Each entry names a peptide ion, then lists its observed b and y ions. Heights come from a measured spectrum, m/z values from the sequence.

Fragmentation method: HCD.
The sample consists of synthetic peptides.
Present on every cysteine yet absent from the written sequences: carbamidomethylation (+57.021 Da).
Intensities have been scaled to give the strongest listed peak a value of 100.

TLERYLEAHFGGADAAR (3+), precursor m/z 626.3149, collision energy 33
175.119 21 y1
215.139 9 b2
246.156 1 y2
317.193 31 y3
382.688 1 y8^2
388.719 2 b6^2
432.220 4 y4
451.217 15 y9^2
453.240 3 b7^2
486.736 6 y10^2
500.283 4 b4
503.257 3 y5
557.288 29 b9^2
560.279 18 y6
607.799 3 y12^2
617.300 100 y7
630.822 6 b10^2
659.333 5 b11^2
663.346 4 b5
687.844 3 b12^2
723.362 3 b13^2
764.369 92 y8
776.430 8 b6
780.876 12 b14^2
816.394 4 b15^2
831.903 3 y15^2
888.445 3 y16^2
901.427 5 y9
905.473 45 b7
972.465 2 y10
976.510 76 b8
1113.569 6 b9

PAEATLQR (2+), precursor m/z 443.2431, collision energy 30
169.097 57 b2
175.119 11 y1
259.158 1 y4^2
298.140 22 b3
303.178 6 y2
369.177 8 b4
394.717 1 y7^2
416.262 10 y3
470.225 2 b5
517.309 25 y4
588.346 48 y5
711.367 1 b7
717.389 100 y6
788.426 99 y7

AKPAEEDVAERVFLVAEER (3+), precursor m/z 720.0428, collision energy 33
175.119 7 y1
200.139 12 b2
297.192 1 b3
302.158 1 y5^2
304.162 12 y2
433.204 1 y3
504.241 3 y4
559.819 2 y9^2
603.310 2 y5
624.341 1 y10^2
648.333 1 b12^2
659.859 4 y11^2
709.394 14 y12^2
716.394 2 y6
766.907 8 y13^2
831.428 12 y14^2
863.462 2 y7
895.950 22 y15^2
931.468 26 y16^2
962.531 1 y8
979.995 100 y17^2

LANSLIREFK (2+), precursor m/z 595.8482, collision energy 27
147.113 32 y1
185.128 36 b2
294.181 64 y2
299.171 15 b3
386.203 15 b4
423.224 3 y3
446.766 6 y7^2
449.261 4 b8^2
499.287 8 b5
503.788 100 y8^2
539.306 68 y9^2
579.325 29 y4
692.409 45 y5
768.473 8 b7
805.493 27 y6
892.525 42 y7
897.515 63 b8
1006.568 55 y8
1044.584 37 b9
1077.605 14 y9